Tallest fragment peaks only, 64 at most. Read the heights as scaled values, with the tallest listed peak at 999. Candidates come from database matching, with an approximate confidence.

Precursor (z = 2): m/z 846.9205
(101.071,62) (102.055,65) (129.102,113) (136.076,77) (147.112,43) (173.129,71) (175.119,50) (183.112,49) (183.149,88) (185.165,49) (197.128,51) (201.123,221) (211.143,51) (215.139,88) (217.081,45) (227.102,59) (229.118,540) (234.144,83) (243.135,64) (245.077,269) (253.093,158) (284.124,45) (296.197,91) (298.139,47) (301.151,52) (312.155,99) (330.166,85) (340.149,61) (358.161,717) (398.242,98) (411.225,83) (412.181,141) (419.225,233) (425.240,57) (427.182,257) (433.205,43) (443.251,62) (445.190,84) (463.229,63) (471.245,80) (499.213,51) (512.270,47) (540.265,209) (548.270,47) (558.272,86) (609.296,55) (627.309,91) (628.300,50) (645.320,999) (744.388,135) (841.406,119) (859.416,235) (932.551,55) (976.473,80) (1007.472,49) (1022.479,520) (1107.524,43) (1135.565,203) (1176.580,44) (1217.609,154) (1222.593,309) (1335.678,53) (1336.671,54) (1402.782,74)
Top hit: IDELSLYS[Formyl]VPEGQSK [90%]
Modified residues: formylation on S8
Chemical formula: C74H117N17O28
Mass error: +0.6 ppm
Bond coverage: 12 of 14
Source protein: MICOS complex subunit Mic26 (Apoo, Q9DCZ4)
Order not shown by the fragments: I1-D2, G12-Q13
Peak labels:
- 645.320: y6
- 358.161: b3
- 229.118: b2
- 1022.479: y9
- 1222.593: y11
- 245.077: DE internal
- 859.416: y8
- 419.225: y4
- 201.123: a2
- 540.265: b5-18
- 1135.565: y10
- 412.181: PEGQ internal
- 744.388: y7
- 841.406: y8-18
- 129.102: y1-18
- 312.155: S[Formyl]VP internal
- 627.309: y6-18
- 215.139: EL-28 internal
- 558.272: b5
- 330.166: a3
- 445.190: DELS internal
- 234.144: y2
- 471.245: b4
- 136.076: imm. Y
- 102.055: imm. E
- 243.135: EL internal
- 101.071: imm. Q
- 443.251: a4
- 340.149: b3-18
- 227.102: PE internal
- 1336.671: y12 M+1
- 1335.678: y12
- 197.128: VP internal
- 499.213: PEGQS internal
- 628.300: y6-17
- 548.270: y5
- 284.124: PEG internal
- 217.081: DE-28 internal
- 147.112: y1

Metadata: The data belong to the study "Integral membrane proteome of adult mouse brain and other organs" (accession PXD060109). The sample analysed here came from Mus musculus. Sample conditions: genotype: wild type; material: heart; extract: integral membrane fraction (carbonate-extracted); time: adult. The digesting enzyme was trypsin.